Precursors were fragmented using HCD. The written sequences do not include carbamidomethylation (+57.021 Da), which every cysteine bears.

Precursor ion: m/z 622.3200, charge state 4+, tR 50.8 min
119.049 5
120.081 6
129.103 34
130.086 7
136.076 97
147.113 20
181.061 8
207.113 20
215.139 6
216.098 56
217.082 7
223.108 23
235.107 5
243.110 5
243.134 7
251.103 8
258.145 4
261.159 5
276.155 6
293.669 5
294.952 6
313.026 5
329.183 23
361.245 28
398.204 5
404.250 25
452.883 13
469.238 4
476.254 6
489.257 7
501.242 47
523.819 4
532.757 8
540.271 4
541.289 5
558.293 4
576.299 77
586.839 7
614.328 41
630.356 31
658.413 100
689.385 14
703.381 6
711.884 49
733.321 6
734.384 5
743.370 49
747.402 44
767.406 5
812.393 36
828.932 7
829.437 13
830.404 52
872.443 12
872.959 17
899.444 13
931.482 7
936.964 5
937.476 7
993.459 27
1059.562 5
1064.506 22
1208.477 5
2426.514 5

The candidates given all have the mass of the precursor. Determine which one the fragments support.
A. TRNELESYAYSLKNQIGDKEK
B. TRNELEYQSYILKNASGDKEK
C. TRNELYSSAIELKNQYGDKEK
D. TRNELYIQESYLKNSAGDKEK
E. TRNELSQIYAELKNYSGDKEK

Final answer: A, TRNELESYAYSLKNQIGDKEK. Matched b and y ions by option: 22 for A, 9 for B, 7 for C, 7 for D and 8 for E.

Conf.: 99%
Peaks accounted for: 147.113 y1 | 276.155 y2 | 404.250 y3 | 576.299 y5 | 689.385 y6 | 931.482 y8 | 1059.562 y9 | 586.839 y10++ | 630.356 y11++ | 711.884 y12++ | 747.402 y13++ | 828.932 y14++ | 872.443 y15++ | 936.964 y16++ | 501.242 b4 | 614.328 b5 | 743.370 b6 | 830.404 b7 | 993.459 b8 | 1064.506 b9 | 532.757 b9++ | 899.444 b15++ | 129.103 y1-H2O | 130.086 y1-NH3 | 258.145 y2-H2O | 558.293 y5-H2O | 703.381 y12-NH3++ | 812.393 b7-H2O | 207.113 int(YA-CO) | 215.139 int(EL-CO) | 217.082 int(ES) | 223.108 int(SY-CO) | 235.107 int(YA) | 243.110 int(NQ) | 243.134 int(EL) | 251.103 int(SY) | 136.076 immonium Y | 829.437 y14++ M+1